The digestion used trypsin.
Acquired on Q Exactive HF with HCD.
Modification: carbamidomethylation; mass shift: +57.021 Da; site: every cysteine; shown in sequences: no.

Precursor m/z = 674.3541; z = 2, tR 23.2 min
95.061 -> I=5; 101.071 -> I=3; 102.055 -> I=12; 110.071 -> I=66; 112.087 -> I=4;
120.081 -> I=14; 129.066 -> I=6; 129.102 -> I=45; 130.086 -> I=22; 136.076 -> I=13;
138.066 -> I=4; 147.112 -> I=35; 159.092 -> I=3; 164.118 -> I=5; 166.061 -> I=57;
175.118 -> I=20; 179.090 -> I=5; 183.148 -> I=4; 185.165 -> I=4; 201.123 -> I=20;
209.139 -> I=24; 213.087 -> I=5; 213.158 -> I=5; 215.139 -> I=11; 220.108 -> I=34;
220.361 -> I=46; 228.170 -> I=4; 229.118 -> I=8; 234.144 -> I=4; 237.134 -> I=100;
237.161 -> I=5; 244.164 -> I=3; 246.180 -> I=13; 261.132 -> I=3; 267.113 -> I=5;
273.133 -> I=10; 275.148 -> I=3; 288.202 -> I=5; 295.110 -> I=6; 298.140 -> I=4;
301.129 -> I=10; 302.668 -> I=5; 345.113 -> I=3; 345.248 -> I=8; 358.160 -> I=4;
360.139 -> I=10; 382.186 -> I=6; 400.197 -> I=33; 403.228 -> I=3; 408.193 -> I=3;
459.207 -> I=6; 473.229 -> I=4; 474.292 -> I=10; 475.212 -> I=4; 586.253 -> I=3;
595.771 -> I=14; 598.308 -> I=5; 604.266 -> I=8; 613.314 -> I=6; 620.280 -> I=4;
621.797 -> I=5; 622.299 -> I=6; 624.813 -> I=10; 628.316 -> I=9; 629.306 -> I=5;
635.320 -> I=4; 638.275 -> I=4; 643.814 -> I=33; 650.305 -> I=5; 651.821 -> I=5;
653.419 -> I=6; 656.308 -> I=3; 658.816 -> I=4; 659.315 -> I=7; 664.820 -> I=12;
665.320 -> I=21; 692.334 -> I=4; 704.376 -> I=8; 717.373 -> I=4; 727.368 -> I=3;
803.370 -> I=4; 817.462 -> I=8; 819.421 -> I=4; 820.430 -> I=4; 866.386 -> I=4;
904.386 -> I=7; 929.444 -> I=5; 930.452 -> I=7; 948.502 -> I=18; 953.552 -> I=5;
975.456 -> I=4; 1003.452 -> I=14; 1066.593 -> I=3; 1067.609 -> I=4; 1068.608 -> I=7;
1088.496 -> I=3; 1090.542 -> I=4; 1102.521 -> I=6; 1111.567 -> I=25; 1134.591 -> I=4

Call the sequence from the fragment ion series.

The precursor is at m/z 674.3541, its charge is 2+, and its neutral mass is 1346.694 Da.

Beginning at water plus a proton (19.018), read the y ions from the C-terminus:
y1 147.112: +128.094 = K
y2 246.180: +99.068 = V
y3 345.248: +99.068 = V
y4 474.292: +129.044 = E
y6 704.376: +230.084 = a gap that fits E + T (order open)
y7 817.462: +113.086 = L/I
y8 948.502: +131.040 = M
y9 1111.567: +163.065 = Y
Between the last y ion and the whole peptide (MH+): 236.13 = a gap that fits H + V (order open)

b series read N-terminus first; origin at a proton (1.007):
b2 237.134: +236.127 = a gap that fits H + V (order open)
b3 400.197: +163.063 = Y
b(n) 1003.452: +603.255 = a gap that this step does not resolve
b(n) 1102.521: +99.069 = V
The whole peptide (MH+ - H2O) lies 227.17 above the last b ion, matching a gap that fits K + V (order open)

Sequence with mass gaps: (236.127 Da)YML(230.084 Da)EVVK. L stands for leucine or isoleucine, which have the same mass.

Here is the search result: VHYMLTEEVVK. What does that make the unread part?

236.127 Da is VH, whose residues add up to 236.127.
230.084 Da is TE, whose residues add up to 230.090.
Its calculated mass is 1346.690 Da, and the precursor gives 1346.694.

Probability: 0.99
Peak annotations: E immonium at 102.055 | H immonium at 110.071 | y1-H2O at 129.102 | y1-NH3 at 130.086 | Y immonium at 136.076 | y1 at 147.112 | a2 at 209.139 | y2-H2O at 228.170 | b2 at 237.134 | y2 at 246.180 | y3 at 345.248 | int. EEV at 358.160 | int. TEE at 360.139 | b3-H2O at 382.186 | b3 at 400.197 | int. YML at 408.193 | int. TEEV at 459.207 | y4 at 474.292 | y10^2+ at 624.813 | y6 at 704.376 | y7 at 817.462 | y8 at 948.502 | a8 at 975.456 | b8 at 1003.452 | b9 at 1102.521 | y9 at 1111.567